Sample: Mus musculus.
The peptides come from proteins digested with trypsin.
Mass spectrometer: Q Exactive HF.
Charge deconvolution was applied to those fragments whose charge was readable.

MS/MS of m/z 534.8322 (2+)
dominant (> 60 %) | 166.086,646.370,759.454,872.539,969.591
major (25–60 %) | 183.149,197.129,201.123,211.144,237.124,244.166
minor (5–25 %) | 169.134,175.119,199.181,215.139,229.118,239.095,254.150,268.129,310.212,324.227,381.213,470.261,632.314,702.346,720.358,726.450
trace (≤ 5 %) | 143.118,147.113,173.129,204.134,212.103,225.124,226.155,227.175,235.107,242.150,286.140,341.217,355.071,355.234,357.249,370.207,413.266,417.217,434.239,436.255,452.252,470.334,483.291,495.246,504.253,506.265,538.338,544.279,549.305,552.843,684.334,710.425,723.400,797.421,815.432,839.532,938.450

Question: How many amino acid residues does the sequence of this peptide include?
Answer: Number of residues: 9.

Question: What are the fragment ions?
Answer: y1+ 175.119; y5+ 646.370; y6+ 759.454; y7+ 872.539; y8+ 969.591; b2+ 197.129; b3+ 310.212; a2+ 169.134; int. PL-CO 183.149; int. LI-CO 199.181; int. PL 211.144; int. LI 227.175; int. PLI 324.227; int. ILN 341.217

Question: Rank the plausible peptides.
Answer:
  VPLILNMIR, 0.98

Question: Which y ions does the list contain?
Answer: y1, y5, y6, y7 and y8.

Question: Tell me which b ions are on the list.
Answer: b2 and b3.

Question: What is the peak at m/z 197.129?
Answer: m/z 197.129, ion b2+, the first 2 residues (VP), charge 1+.

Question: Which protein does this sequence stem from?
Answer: Mediator of RNA polymerase II transcription subunit 1 (Med1, Q925J9), residues 404 to 412.